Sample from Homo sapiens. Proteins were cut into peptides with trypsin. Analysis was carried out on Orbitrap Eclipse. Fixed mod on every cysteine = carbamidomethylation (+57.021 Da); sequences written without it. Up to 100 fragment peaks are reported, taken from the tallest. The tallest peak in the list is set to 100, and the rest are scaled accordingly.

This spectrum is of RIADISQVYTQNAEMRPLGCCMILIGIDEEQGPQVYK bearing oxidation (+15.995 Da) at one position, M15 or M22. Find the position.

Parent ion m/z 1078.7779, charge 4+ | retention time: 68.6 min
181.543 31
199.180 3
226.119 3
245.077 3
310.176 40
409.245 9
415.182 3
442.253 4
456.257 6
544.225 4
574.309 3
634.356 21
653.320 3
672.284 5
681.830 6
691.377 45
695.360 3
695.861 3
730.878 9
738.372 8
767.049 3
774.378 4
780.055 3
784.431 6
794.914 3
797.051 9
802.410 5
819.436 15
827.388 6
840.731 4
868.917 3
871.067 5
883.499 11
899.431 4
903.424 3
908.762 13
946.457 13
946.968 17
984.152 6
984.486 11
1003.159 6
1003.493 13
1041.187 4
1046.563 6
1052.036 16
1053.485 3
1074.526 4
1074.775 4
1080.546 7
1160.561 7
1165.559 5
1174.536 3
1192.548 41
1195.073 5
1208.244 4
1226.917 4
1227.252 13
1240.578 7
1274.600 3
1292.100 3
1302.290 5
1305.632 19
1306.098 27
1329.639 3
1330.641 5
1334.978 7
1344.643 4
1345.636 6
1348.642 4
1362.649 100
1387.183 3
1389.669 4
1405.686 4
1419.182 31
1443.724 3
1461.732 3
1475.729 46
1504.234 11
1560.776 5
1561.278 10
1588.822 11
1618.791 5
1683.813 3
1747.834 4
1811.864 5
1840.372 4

Take b16²⁺ at 946.968, b18²⁺ at 1052.036 and b21²⁺ at 1240.578: this evidence fits M15 and not M22. It is on M15, making the peptide RIADISQVYTQNAEM(+15.99)RPLGCCMILIGIDEEQGPQVYK.

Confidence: very strong, 99%
Marked peaks: internal PQ (226.12); internal DE (245.08); y2 (310.18); y3 (409.25); internal GIDE (415.18); b8²⁺ (442.25); b4 (456.26); b10²⁺ (574.31); y5 (634.36); y11²⁺ (653.32); y12²⁺ (681.83); y6 (691.38); b12²⁺ (695.36); b12²⁺+i (695.86); b13²⁺ (730.88); y13²⁺ (738.37); b7 (784.43); y14²⁺ (794.91); y7-NH3 (802.41); y7 (819.44); b21³⁺ (827.39); b15²⁺ (868.92); b22³⁺ (871.07); b8 (883.50); b23³⁺ (908.76); b24³⁺ (946.46); b16²⁺ (946.97); b25³⁺ (984.15); b25³⁺+i (984.49); b26³⁺ (1003.16); b26³⁺+i (1003.49); b9 (1046.56); b18²⁺ (1052.04); precursor-NH3⁴⁺ (1074.53); precursor-NH3⁴⁺+i (1074.78); b19²⁺ (1080.55); b20²⁺ (1160.56); y10-H2O (1174.54); y10 (1192.55); b32³⁺ (1226.92); b32³⁺+i (1227.25); b21²⁺ (1240.58); y11 (1305.63); b22²⁺ (1306.10); b35³⁺ (1334.98); y12-H2O (1344.64); y12-NH3 (1345.64); y12 (1362.65); b24²⁺ (1419.18); b13-NH3 (1443.72); y13 (1475.73); b26²⁺ (1504.23); b27²⁺ (1560.78); b27²⁺+i (1561.28); y14 (1588.82)